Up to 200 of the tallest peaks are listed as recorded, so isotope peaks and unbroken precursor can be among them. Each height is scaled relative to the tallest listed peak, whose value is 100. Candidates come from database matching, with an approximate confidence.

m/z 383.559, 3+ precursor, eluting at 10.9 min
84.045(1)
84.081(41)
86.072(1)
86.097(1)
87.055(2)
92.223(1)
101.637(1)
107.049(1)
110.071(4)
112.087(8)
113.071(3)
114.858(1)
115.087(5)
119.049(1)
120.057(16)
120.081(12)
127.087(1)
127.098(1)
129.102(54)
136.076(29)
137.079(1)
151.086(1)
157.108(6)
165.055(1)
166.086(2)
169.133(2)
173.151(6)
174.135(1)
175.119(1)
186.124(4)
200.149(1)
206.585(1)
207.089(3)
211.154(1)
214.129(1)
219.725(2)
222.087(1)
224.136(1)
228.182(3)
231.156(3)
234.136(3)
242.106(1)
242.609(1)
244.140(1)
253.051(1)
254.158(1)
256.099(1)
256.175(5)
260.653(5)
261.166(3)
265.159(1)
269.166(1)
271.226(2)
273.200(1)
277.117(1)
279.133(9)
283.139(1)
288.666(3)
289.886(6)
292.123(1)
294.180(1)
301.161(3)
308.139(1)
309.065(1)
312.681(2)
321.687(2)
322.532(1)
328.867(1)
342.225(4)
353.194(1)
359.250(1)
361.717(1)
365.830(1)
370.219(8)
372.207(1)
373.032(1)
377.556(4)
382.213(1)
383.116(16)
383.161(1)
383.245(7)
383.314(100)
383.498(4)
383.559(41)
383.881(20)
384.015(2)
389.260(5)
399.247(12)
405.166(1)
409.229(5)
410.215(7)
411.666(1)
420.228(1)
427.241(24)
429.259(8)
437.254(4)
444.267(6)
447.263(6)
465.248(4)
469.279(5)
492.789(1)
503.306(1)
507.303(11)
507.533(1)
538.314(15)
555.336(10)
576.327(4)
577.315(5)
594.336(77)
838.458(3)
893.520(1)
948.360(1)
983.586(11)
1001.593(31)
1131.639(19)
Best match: RVNGKSGRKF (prob. 99%)
PTMs: none; Formula: C49H85N19O13; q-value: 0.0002; Protein: General transcription factor IIF subunit 1 (GTF2F1, P35269); Protein positions: 101-110; Precursor neutral mass: 1147.655 Da; Residues whose order the peaks leave open: R1-V2, G7-R8
Ion assignments: 84.081 (K-NH3 immonium), 87.055 (N immonium), 112.087 (R-NH3 immonium), 120.081 (b2-NH3 2+), 166.086 (y1), 228.182 (a2), 254.158 (y4 2+), 256.175 (b2), 269.166 (b5-H2O 2+), 288.666 (y5-H2O 2+), 294.180 (y2), 301.161 (int SGR), 312.681 (b6-H2O 2+), 321.687 (b6 2+), 342.225 (a3), 353.194 (b3-NH3), 361.717 (y6 2+), 370.219 (b3), 377.556 (precursor-H2O 3+), 383.559 (precursor 3+), 399.247 (a4), 409.229 (b4-H2O), 410.215 (b4-NH3), 427.241 (b4), 429.259 (int KSGR), 507.303 (y4), 538.314 (b5-NH3), 555.336 (b5), 576.327 (y5-H2O), 577.315 (y5-NH3), 594.336 (y5), 838.458 (b8-NH3), 983.586 (b9)

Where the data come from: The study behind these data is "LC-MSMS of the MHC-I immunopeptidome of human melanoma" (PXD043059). Sample origin: Homo sapiens. The sample: extract: MHC class I immunoprecipitated peptides. Enzyme field: none; sample not digested. The instrument was orbitrap.